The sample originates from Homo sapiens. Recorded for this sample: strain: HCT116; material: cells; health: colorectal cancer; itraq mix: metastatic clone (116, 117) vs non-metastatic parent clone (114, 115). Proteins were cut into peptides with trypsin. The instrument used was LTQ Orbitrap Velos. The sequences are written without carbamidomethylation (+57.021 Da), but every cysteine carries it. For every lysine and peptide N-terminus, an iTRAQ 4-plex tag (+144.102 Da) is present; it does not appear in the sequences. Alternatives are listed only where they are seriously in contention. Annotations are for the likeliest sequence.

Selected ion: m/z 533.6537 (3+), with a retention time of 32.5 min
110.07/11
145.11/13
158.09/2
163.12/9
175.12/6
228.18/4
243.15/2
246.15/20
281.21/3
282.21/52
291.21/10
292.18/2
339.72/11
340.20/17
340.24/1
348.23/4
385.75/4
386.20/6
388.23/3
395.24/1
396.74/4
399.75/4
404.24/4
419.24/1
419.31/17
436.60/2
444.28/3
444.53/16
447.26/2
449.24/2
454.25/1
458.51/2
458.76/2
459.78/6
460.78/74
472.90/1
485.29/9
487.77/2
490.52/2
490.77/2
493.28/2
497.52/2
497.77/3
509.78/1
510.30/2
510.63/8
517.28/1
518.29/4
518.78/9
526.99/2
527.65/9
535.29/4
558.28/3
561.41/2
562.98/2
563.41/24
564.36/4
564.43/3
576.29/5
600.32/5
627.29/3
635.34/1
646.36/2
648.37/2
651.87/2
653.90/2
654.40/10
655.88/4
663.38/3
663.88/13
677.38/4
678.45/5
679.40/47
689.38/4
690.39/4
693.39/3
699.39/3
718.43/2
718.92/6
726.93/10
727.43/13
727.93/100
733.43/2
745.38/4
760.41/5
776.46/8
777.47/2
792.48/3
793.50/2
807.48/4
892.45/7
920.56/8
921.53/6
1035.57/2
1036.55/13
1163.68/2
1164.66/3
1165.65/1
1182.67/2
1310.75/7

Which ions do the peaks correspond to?
291.21 -> y(1) | 563.41 -> y(2) | 282.21 -> y(2)^2+ | 339.72 -> y(3)^2+ | 807.48 -> y(4) | 404.24 -> y(4)^2+ | 920.56 -> y(5) | 460.78 -> y(5)^2+ | 518.29 -> y(6)^2+ | 654.40 -> y(7)^2+ | 436.60 -> y(7)^3+ | 292.18 -> b(1) | 679.40 -> b(3) | 340.20 -> b(3)^2+ | 792.48 -> b(4) | 396.74 -> b(4)^2+ | 921.53 -> b(5) | 1036.55 -> b(6) | 518.78 -> b(6)^2+ | 395.24 -> y(4)-18^2+ | 388.23 -> b(4)-17^2+ | 646.36 -> b(7)-17^2+ | 527.65 -> precursor-18^3+

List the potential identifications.
FKDLEDKK 90%